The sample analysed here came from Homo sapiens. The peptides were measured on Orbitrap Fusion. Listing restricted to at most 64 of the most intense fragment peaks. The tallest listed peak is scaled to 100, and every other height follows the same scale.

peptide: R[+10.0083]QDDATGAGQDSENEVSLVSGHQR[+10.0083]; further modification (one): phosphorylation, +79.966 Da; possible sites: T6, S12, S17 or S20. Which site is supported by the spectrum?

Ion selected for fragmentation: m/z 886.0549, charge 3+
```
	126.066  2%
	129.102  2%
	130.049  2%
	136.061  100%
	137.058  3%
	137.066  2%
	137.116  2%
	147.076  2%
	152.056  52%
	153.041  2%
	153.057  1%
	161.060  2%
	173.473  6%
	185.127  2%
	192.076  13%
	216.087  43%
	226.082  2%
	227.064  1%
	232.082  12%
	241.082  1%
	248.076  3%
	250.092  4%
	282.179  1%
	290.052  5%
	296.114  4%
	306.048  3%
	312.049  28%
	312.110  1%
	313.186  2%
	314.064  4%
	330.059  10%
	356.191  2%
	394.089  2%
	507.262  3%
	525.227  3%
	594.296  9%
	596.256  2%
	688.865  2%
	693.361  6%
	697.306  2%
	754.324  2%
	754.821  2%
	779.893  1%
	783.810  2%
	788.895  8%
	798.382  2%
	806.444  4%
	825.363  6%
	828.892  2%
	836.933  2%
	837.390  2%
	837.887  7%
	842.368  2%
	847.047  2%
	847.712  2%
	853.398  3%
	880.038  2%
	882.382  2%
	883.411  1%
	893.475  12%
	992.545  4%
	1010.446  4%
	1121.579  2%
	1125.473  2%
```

Ion evidence (y8 at 893.475, y9 at 992.545 and y10 at 1121.579) fits S12, not S17. Agreement with b8 at 825.363, b10 at 1010.446 and b11 at 1125.473 is found for S12 but not for T6. y5 at 594.296, y6 at 693.361 and y8 at 893.475: consistent with S12, not with S20. Answer: S12 (R[+10.0083]QDDATGAGQDS[+79.9663]ENEVSLVSGHQR[+10.0083]).

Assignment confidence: near certain
Ion assignments: 893.475 y8; 594.296 y5; 825.363 b8; 693.361 y6; 992.545 y9; 806.444 y7; 1010.446 b10; 853.398 parent-H3PO4+++; 507.262 y4; 525.227 b4; 1125.473 b11; 697.306 b6; 783.810 b15-H3PO4++; 596.256 b5; 1121.579 y10; 882.382 b9; 880.038 parent-H2O+++; 313.186 y2; 185.127 y1; 754.324 b7